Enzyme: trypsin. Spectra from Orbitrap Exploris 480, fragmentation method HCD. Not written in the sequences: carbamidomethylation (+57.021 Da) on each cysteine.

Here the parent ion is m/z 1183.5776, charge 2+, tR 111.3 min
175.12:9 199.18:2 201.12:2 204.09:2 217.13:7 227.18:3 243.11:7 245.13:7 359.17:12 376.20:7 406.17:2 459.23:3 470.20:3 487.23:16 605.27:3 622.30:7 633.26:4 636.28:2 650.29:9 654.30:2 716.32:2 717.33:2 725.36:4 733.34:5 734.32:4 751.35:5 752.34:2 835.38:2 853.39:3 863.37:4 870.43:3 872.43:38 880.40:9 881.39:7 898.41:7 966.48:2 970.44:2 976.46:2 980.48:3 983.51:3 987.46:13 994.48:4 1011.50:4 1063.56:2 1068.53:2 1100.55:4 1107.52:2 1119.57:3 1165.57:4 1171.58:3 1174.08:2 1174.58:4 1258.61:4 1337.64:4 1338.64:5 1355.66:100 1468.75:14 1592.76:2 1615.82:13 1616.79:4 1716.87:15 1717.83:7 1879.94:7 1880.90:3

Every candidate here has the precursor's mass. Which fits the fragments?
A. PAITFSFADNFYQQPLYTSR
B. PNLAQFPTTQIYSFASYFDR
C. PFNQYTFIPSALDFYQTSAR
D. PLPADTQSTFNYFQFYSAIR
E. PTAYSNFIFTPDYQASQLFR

The answer is PFNQYTFIPSALDFYQTSAR, option C.

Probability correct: 99%
What each peak is: [(175.12, "y1"), (217.13, "a2"), (243.11, "NQ internal"), (245.13, "b2"), (359.17, "b3"), (406.17, "NQY internal"), (459.23, "a4"), (470.20, "b4-NH3"), (487.23, "b4"), (622.30, "a5"), (650.29, "b5"), (725.36, "y6"), (733.34, "b6-H2O"), (734.32, "b6-NH3"), (751.35, "b6"), (872.43, "y7"), (880.40, "b7-H2O"), (881.39, "b7-NH3"), (898.41, "b7"), (983.51, "a8"), (987.46, "y8"), (994.48, "b8-NH3"), (1011.50, "b8"), (1100.55, "y9"), (1171.58, "y10"), (1174.58, "parent-H2O++"), (1258.61, "y11"), (1337.64, "y12-H2O"), (1338.64, "y12-NH3"), (1355.66, "y12"), (1468.75, "y13"), (1615.82, "y14"), (1716.87, "y15"), (1879.94, "y16")]